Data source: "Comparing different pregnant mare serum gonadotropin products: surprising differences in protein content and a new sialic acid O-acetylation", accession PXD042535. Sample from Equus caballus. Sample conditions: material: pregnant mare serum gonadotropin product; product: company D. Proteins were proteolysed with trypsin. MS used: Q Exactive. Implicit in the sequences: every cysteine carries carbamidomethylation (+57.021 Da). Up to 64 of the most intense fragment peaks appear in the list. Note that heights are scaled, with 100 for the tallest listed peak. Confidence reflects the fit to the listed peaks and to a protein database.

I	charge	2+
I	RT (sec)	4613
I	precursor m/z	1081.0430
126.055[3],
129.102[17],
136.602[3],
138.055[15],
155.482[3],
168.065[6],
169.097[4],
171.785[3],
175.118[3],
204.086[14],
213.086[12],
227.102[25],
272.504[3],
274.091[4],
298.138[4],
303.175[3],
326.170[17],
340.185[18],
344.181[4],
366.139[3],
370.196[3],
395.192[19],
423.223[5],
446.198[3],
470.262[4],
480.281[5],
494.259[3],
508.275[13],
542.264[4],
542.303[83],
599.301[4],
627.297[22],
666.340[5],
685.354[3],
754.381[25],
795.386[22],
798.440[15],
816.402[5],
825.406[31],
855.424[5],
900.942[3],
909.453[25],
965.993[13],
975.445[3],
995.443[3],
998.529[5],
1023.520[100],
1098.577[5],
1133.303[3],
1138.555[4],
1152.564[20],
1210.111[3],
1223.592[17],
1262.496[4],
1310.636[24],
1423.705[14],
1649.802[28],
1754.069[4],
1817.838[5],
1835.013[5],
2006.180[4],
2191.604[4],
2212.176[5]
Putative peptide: ETLPAPELSAEPATPDPAAGAR 99%
Modified residues: none; Monoisotopic mass: 2160.0699 Da; Error: +0.7 ppm; Share of listed intensity explained: 74%; Cleavages seen: 13 of 21; From protein: Alpha-1-B glycoprotein (A1BG, F6VJR6); Protein positions: 309-330; Taxon: Equus caballus; Measured neutral mass: 2160.071 Da; Residues whose order the peaks leave open: E1-T2, P4-A5, P6-E7, P12-A13, P15-D16, P17-A19, G20-A21
Fragment ions: {"175.12": "y(1)", "303.18": "y(3)", "542.30": "y(6)", "754.38": "y(8)", "855.42": "y(9)", "1023.52": "y(11)", "1152.56": "y(12)", "1223.59": "y(13)", "1310.64": "y(14)", "1423.71": "y(15)", "1649.80": "y(17)", "825.41": "y(17)^2+", "909.45": "y(19)^2+", "965.99": "y(20)^2+", "344.18": "b(3)", "1138.56": "b(11)", "816.40": "y(17)-18^2+", "900.94": "y(19)-17^2+", "213.09": "b(2)-18", "326.17": "b(3)-18", "423.22": "b(4)-18", "494.26": "b(5)-18", "169.10": "int(PA)", "227.10": "int(PE)", "298.14": "int(APE)", "340.19": "int(PEL)", "395.19": "int(PAPE)", "508.28": "int(PAPEL)", "627.30": "int(PELSAE)"}